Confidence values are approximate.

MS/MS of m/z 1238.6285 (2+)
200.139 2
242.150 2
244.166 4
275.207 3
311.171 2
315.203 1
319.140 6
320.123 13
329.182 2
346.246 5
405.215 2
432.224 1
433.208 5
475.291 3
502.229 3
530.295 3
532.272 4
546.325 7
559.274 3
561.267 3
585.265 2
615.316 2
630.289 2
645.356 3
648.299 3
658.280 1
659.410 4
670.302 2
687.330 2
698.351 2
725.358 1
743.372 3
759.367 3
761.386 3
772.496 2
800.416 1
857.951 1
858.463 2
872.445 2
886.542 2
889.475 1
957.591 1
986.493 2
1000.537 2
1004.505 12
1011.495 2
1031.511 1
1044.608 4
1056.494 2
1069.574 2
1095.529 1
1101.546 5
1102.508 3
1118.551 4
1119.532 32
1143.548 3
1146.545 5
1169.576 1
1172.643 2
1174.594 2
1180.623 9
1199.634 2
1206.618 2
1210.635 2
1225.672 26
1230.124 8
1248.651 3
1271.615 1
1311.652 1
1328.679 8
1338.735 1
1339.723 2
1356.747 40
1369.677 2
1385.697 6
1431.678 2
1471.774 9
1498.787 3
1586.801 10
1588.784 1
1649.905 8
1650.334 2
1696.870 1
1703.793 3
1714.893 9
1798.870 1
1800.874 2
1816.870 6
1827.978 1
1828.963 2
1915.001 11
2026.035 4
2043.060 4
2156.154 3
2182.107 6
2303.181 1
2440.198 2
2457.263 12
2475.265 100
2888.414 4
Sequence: N[Deamidated]GFIQSLKDDPSQSANLLAEAKK selected as M+1 (strong, 90%)
PTMs: deamidation on N1
Monoisotopic mass: 2474.2653 Da
Explained intensity: 66%
Cleavages seen: 17 of 22
Protein's organism: Staphylococcus aureus
Stretches of unproven order: G2-F3, P11-Q13, S14-A15
Labelled peaks: 275.207 -> y2; 346.246 -> y3; 475.291 -> y4; 546.325 -> y5; 659.410 -> y6; 772.496 -> y7; 886.542 -> y8; 1044.608 -> y10; 1356.747 -> y13; 1471.774 -> y14; 1586.801 -> y15; 1714.893 -> y16; 857.951 -> y16^2; 1827.978 -> y17; 1915.001 -> y18; 2043.060 -> y19; 2156.154 -> y20; 1180.623 -> y22^2; 320.123 -> b3; 433.208 -> b4; 561.267 -> b5; 648.299 -> b6; 761.386 -> b7; 889.475 -> b8; 1004.505 -> b9; 1119.532 -> b10; 1431.678 -> b13; 1703.793 -> b16; 1816.870 -> b17; 1338.735 -> y13-H2O; 1339.723 -> y13-NH3; 1696.870 -> y16-H2O; 2026.035 -> y19-NH3; 1069.574 -> y20-H2O^2; 630.289 -> b6-H2O; 743.372 -> b7-H2O; 872.445 -> b8-NH3; 986.493 -> b9-H2O; 1102.508 -> b10-NH3; 1798.870 -> b17-H2O; 405.215 -> a4; 2475.265 -> parent; 200.139 -> int AK; 242.150 -> int IQ; 311.171 -> int IQS-H2O; 329.182 -> int IQS; 585.265 -> int PSQSAN

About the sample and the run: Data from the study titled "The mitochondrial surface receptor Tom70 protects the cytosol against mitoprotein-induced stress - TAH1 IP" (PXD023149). Origin (species): Saccharomyces cerevisiae. Conditions of this sample: material: cell lysate; extract: GFP-Trap immunoprecipitate. enzyme=trypsin. The instrument used was Q Exactive HF. Peaks come from MaxQuant's processed lists, in which most multiply charged fragments are given as 1+.